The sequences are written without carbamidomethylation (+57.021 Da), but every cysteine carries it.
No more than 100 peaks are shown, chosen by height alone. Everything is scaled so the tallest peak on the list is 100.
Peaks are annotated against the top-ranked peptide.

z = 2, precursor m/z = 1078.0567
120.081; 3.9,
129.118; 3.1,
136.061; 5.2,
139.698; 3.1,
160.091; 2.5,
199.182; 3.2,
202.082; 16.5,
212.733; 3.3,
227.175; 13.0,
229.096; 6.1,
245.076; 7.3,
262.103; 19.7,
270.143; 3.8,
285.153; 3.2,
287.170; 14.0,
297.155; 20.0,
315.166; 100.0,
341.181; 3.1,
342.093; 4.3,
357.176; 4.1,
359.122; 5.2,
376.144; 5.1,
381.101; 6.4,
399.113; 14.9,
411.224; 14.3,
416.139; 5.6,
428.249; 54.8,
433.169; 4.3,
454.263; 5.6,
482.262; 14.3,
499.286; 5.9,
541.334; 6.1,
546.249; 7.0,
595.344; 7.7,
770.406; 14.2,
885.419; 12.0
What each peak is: 262.10 -> y2, 376.14 -> y3, 433.17 -> y4, 546.25 -> y5, 202.08 -> b2, 315.17 -> b3, 428.25 -> b4, 541.33 -> b5, 245.08 -> y2-NH3, 359.12 -> y3-NH3, 416.14 -> y4-NH3, 297.16 -> b3-H2O, 411.22 -> b4-NH3, 595.34 -> b6-NH3, 287.17 -> a3, 199.18 -> internal-LL-CO, 227.18 -> internal-LL, 270.14 -> internal-PTA, 357.18 -> internal-PTAS
Suggested sequence: NSLLIAPMPTASTAQILGNNE
Match probability: 90%
Modifications: none
Chemical formula: C92H155N25O32S
Precursor error: -0.1 ppm
Intensity explained: 74%
Source protein: Ribonucleoside-diphosphate reductase large subunit (RRM1, P23921)
Position in protein: 595-615
Species: Homo sapiens
Observed mass: 2154.099 Da
Peptide ends: one end was not made by the enzyme
Residues the ladder does not order: N1-S2, A6-I16, N20-E21

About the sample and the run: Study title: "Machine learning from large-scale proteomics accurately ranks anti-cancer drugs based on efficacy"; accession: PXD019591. The specimen is from Homo sapiens. Experimental condition: material: cancer cell line. Proteins were cut into peptides with trypsin. Data acquired on Q Exactive Plus.